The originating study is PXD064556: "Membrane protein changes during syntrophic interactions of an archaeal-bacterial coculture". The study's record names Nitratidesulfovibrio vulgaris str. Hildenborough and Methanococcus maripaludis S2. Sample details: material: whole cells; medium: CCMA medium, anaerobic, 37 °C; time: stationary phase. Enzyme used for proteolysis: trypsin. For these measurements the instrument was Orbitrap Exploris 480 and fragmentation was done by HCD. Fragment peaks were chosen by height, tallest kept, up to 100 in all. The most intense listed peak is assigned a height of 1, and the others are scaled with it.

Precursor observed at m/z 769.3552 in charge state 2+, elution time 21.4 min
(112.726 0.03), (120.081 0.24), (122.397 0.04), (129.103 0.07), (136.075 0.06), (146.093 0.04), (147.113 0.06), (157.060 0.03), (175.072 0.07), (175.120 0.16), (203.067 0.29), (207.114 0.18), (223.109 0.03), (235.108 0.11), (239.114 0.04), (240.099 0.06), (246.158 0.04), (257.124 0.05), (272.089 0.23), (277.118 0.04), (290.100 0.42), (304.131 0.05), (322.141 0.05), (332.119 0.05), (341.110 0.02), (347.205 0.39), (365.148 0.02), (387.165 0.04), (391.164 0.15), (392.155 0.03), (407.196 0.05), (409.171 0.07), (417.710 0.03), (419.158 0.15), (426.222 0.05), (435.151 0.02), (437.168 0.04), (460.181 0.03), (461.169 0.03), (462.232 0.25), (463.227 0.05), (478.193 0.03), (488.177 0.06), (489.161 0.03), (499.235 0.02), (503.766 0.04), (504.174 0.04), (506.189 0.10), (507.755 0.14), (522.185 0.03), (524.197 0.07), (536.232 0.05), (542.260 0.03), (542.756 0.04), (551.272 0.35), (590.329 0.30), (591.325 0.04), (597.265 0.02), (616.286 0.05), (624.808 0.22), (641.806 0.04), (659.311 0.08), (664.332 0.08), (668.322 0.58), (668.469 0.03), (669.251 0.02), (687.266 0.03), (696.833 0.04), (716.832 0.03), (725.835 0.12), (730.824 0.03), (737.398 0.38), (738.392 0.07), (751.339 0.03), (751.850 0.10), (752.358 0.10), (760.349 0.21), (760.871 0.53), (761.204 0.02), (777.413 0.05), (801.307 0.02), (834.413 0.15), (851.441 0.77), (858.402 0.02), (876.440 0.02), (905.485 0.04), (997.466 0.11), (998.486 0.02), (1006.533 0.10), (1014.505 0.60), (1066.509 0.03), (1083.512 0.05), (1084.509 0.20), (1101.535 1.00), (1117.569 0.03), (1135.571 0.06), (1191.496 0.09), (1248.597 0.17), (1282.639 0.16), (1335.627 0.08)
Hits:
#1 SDSFSYNFKDTAR (almost certain)
PTMs: none
Monoisotopic mass: 1536.6845 Da
Precursor mass error: +7.4 ppm
Bond coverage: 12 of 12
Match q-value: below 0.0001
Source protein: Hemolysin-type calcium-binding repeat protein (DVU_1012, Q72DB7)
Position in protein: 2686-2698
Taxon: Nitratidesulfovibrio vulgaris
Measured neutral mass: 1536.696 Da
Peaks accounted for: 175.12 -> y1, 246.16 -> y2, 347.21 -> y3, 462.23 -> y4, 590.33 -> y5, 737.40 -> y6, 851.44 -> y7, 426.22 -> y7^2, 1014.51 -> y8, 507.76 -> y8^2, 1101.54 -> y9, 551.27 -> y9^2, 1248.60 -> y10, 624.81 -> y10^2, 1335.63 -> y11, 668.32 -> y11^2, 725.84 -> y12^2, 203.07 -> b2, 290.10 -> b3, 437.17 -> b4, 524.20 -> b5, 687.27 -> b6, 801.31 -> b7, 1191.50 -> b10, 834.41 -> y7-NH3, 417.71 -> y7-NH3^2, 1084.51 -> y9-NH3, 542.26 -> y9-H2O^2, 542.76 -> y9-NH3^2, 616.29 -> y10-NH3^2, 659.31 -> y11-H2O^2, 716.83 -> y12-H2O^2, 272.09 -> b3-H2O, 419.16 -> b4-H2O, 506.19 -> b5-H2O, 669.25 -> b6-H2O, 175.07 -> a2, 409.17 -> a4, 760.35 -> precursor-H2O^2, 207.11 -> int SF-CO, 235.11 -> int SF, 304.13 -> int SFS-H2O, 322.14 -> int SFS, 365.15 -> int SYN, 120.08 -> Imm-F, 136.08 -> Imm-Y
Further peaks fit a co-eluting peptide: QQFETQLKEMEK, charge 2, m/z 769.89; its peaks: 147.11 -> y1, 257.12 -> b2, 407.20 -> y3, 664.33 -> y5, 905.49 -> y7, 1006.53 -> y8, 1135.57 -> y9, 1282.64 -> y10